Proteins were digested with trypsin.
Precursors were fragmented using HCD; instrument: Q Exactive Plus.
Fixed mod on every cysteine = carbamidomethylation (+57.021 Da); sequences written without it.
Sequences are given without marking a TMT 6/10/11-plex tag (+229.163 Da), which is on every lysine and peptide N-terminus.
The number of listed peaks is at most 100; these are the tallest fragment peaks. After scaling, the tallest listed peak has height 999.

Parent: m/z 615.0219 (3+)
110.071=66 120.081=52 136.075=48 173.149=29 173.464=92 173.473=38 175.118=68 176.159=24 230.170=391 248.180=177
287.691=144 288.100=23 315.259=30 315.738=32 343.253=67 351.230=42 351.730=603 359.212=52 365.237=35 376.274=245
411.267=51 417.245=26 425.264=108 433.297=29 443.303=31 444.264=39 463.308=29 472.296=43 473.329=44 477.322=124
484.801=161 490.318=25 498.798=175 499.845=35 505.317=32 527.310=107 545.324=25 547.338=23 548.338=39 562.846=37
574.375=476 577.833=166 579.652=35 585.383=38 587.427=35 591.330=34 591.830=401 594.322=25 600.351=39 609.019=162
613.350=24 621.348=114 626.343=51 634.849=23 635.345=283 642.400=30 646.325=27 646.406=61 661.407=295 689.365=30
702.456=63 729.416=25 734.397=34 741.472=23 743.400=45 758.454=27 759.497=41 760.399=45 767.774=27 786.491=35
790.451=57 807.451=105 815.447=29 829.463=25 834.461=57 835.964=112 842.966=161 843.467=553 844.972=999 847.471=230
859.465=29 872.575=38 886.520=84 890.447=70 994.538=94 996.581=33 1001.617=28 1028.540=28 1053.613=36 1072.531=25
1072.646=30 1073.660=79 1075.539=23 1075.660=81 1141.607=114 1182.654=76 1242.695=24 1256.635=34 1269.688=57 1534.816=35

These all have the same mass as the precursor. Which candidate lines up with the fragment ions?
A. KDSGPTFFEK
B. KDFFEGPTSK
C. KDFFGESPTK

C (KDFFGESPTK). Matched b and y ions by option: 8 for A, 16 for B and 23 for C.

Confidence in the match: confident
Peaks accounted for: 351.730: b2^2, 574.375: y3, 591.830: b6^2, 230.170: tag ion, 661.407: y4, 635.345: b7^2, 376.274: y1, 847.471: y6, 498.798: b4^2, 609.019: prec-18^3, 287.691: y3^2, 477.322: y2, 1141.607: y8, 425.264: b3^2, 527.310: b5^2, 994.538: y7, 1182.654: b6, 702.456: b2, 790.451: y5, 1269.688: b7, 120.081: imm(F), 626.343: b7-18^2, 1053.613: b5, 587.427: b1, 734.397: b9^2, 1256.635: y9, 996.581: b4, 829.463: y6-18